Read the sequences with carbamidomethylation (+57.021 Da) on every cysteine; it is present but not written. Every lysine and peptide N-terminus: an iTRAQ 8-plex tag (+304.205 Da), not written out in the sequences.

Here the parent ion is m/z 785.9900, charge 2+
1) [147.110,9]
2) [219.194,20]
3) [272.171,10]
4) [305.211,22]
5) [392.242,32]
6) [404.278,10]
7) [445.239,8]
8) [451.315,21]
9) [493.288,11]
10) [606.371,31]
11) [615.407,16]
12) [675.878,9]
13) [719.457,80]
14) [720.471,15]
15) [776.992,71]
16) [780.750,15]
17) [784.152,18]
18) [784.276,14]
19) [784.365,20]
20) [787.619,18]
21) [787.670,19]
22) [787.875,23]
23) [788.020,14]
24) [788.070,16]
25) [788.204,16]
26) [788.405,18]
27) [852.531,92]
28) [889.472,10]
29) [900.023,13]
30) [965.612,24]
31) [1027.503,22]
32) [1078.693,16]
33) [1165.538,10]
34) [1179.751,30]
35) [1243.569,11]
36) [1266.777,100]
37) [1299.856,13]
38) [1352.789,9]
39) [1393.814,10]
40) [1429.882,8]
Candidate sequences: {"STLIPLSIGLPR": 0.90}
Monoisotopic mass: 1569.9761 Da
Precursor error: -6.8 ppm
Protein match: Phospholipid/glycerol acyltransferase domain-containing protein (PHATRDRAFT_42446, B7FRB8)
Location: 232-243
Protein's organism: Phaeodactylum tricornutum
Residues whose order the peaks leave open: P5-L10, P11-R12
Labelled peaks:
1) [147.110,9] ?
2) [219.194,20] ?
3) [272.171,10] y2
4) [305.211,22] tag ion
5) [392.242,32] b1
6) [404.278,10] ?
7) [445.239,8] ?
8) [451.315,21] ?
9) [493.288,11] b2
10) [606.371,31] b3
11) [615.407,16] ?
12) [675.878,9] ?
13) [719.457,80] b4
14) [720.471,15] ?
15) [776.992,71] precursor-H2O^2
16) [780.750,15] ?
17) [784.152,18] ?
18) [784.276,14] ?
19) [784.365,20] ?
20) [787.619,18] ?
21) [787.670,19] ?
22) [787.875,23] ?
23) [788.020,14] ?
24) [788.070,16] ?
25) [788.204,16] ?
26) [788.405,18] ?
27) [852.531,92] y8
28) [889.472,10] ?
29) [900.023,13] ?
30) [965.612,24] y9
31) [1027.503,22] ?
32) [1078.693,16] y10
33) [1165.538,10] ?
34) [1179.751,30] y11
35) [1243.569,11] ?
36) [1266.777,100] ?
37) [1299.856,13] ?
38) [1352.789,9] ?
39) [1393.814,10] ?
40) [1429.882,8] ?

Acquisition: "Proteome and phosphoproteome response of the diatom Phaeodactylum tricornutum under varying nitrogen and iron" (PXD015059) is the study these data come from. The specimen is from Phaeodactylum tricornutum. Recorded for this sample: material: cells. Digest: trypsin. Run on LTQ Orbitrap Velos.